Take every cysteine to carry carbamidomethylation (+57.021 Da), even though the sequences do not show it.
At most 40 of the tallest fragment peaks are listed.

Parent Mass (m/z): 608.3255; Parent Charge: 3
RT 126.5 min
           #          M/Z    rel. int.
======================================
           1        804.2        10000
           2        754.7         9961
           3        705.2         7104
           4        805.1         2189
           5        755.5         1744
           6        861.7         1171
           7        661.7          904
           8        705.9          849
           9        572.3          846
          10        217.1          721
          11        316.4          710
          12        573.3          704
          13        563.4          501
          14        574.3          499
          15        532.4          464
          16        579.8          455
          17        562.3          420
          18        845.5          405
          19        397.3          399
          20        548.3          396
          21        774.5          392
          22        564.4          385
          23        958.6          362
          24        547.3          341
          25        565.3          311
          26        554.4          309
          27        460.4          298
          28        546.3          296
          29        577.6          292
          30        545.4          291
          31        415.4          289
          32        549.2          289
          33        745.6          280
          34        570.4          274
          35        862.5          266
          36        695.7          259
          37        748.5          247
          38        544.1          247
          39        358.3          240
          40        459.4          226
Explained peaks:
217.1: b_2
316.4: b_3
397.3: b_4-H2O
415.4: b_4
532.4: y_4
661.7: y_11(2+)
705.2: y_12(2+)
748.5: b_7-H2O
754.7: y_13(2+)
774.5: y_6
804.2: y_14(2+)
845.5: y_7
861.7: y_15(2+)
958.6: y_8
Leading candidate: TDVVSYTVLAELTHFK
Probability: 99%
PTMs: none
Calculated monoisotopic mass: 1821.9513 Da
Intensity explained: 71%
Bond coverage: 9 of 15
Residues whose order the peaks leave open: Y6-V8, E11-L12, T13-K16

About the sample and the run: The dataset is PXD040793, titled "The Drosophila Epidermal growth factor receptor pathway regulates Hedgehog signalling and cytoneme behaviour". The sample derives from Drosophila melanogaster. Sample details: material: whole larvae; genotype: act-Gal4, Gal80ts > UAS-Ihog-RFP; treatment: RFP-Trap pull-down of Ihog-RFP; time: 18 h transgene expression; extract: RFP-Trap immunoprecipitate. Peptides were produced with trypsin as the protease. Instrument and fragmentation method: LTQ Orbitrap Velos, CID. Low-resolution MS/MS; allow 0.5 m/z on fragment masses.